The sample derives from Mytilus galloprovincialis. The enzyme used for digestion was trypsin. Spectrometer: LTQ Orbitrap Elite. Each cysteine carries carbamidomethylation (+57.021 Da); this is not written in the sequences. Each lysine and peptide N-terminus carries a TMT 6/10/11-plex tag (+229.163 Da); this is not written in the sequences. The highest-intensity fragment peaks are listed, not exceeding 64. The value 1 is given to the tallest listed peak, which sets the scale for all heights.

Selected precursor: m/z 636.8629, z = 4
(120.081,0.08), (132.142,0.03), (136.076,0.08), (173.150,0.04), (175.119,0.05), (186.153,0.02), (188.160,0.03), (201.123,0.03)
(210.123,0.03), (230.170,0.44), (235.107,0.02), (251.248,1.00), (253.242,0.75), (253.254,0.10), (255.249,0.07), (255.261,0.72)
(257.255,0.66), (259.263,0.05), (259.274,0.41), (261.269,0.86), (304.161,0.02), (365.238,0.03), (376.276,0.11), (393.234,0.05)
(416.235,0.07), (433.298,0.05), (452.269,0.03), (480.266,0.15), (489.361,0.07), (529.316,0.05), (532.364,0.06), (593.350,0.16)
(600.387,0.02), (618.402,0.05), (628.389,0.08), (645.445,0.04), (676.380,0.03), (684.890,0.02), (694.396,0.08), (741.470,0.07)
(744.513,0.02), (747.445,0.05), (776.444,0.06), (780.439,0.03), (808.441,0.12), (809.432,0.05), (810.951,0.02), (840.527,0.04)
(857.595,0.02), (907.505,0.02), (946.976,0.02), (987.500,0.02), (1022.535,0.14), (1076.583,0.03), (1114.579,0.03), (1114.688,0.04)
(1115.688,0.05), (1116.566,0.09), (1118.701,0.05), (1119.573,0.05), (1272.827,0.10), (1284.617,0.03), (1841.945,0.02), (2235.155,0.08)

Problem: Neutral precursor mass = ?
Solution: 2543.422 Da, the result of (m/z minus 1.00728) times 4.

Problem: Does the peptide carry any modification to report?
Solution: No reportable modification.

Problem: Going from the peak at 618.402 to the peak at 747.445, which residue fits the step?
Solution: Gap 129.043: glutamate (E), residue mass 129.043.

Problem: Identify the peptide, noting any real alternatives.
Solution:
* YSLTNVDFDRKEELK: 99%

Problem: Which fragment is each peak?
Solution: y(1) = 376.276, y(2) = 489.361, y(3) = 618.402, y(4) = 747.445, b(1) = 393.234, b(2) = 480.266, b(3) = 593.350, b(4) = 694.396, b(5) = 808.441, b(6) = 907.505, b(7) = 1022.535, y(3)-H2O = 600.387, y(9)-NH3++ = 810.951, b(4)-H2O = 676.380, a(1) = 365.238, a(2) = 452.269, immonium F = 120.081, immonium Y = 136.076, intact tag = 230.170
Looks chimeric with: ADIVIVGK [z=2] - b(2) = 416.235, y(2) = 433.298, b(3) = 529.316, y(3) = 532.364, b(4) = 628.389, y(4) = 645.445, b(5) = 741.470, y(5) = 744.513